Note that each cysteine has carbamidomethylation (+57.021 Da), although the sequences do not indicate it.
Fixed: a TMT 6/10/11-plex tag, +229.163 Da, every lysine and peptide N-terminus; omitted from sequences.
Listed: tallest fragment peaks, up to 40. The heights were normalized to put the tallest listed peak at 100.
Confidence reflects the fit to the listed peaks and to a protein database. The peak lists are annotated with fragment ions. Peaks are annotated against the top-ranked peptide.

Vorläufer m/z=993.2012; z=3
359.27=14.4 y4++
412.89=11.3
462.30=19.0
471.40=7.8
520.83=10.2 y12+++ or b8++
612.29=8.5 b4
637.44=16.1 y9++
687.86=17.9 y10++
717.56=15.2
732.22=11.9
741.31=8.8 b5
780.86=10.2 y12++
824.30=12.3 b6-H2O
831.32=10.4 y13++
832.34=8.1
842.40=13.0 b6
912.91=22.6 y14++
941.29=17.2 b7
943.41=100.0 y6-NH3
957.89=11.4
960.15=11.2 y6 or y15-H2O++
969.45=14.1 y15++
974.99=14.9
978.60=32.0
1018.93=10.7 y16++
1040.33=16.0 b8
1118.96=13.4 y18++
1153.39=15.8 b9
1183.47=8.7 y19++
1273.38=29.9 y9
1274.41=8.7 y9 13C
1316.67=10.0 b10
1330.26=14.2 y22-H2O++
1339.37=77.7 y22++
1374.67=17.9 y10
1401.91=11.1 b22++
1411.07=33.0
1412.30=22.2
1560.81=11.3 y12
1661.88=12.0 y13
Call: APTIETVVLYTGETPSEQDQGKR - confident
Mods: only the fixed ones
Theoretical neutral mass: 2976.5810 Da
Precursor mass error: +0.3 ppm
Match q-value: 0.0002
Measured neutral mass: 2976.582 Da

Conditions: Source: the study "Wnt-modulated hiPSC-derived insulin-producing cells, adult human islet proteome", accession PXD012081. The analysed material came from Homo sapiens. Sample details: run type: fraction series; material: hiPSC-derived pancreatic endocrine cells and adult pancreatic islets (mixed in TMT pool); extract: basic pH reversed-phase peptide fraction. The sample was digested using trypsin. Run on Orbitrap Fusion, fragmented with CID. Fragment m/z values are accurate only to about 0.5.